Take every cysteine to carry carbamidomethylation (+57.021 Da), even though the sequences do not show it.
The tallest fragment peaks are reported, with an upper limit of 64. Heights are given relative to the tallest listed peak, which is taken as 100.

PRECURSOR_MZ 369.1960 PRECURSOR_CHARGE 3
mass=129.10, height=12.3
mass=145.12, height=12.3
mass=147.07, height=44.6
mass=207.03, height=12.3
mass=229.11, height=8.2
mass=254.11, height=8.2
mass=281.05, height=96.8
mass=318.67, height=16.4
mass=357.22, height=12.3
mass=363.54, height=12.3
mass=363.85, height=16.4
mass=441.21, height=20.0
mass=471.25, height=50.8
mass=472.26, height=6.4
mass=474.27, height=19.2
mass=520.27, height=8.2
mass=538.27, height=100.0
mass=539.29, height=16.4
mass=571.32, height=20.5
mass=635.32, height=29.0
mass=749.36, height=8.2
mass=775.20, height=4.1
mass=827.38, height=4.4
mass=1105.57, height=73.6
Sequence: DLKNPPM(+15.99)FK, probability 98%
Modifications: oxidation on M7 | Formula: C50H80N12O14S | Intensity explained: 44% | Bond coverage: 4 of 8 | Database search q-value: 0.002 | Neutral mass: 1104.566 Da
Peaks accounted for: [(538.27, "y4"), (471.25, "b4"), (635.32, "y5"), (571.32, "y5-CH4SO"), (441.21, "y3"), (474.27, "y4-CH4SO"), (129.10, "y1-H2O"), (357.22, "b3"), (749.36, "y6")]

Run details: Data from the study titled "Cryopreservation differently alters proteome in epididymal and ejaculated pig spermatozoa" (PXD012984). Source organism: Sus scrofa domesticus. Sperm pellets extracted in urea/thiourea/CHAPS buffer, cleaned by 1D SDS-PAGE, in-gel trypsin digestion; nanoLC C18 180 min gradient on TripleTOF 5600, data-dependent acquisition for the spectral library and SWATH for quantification. The sample: material: spermatozoa. enzyme=trypsin. Mass spectrometer used: TripleTOF 5600.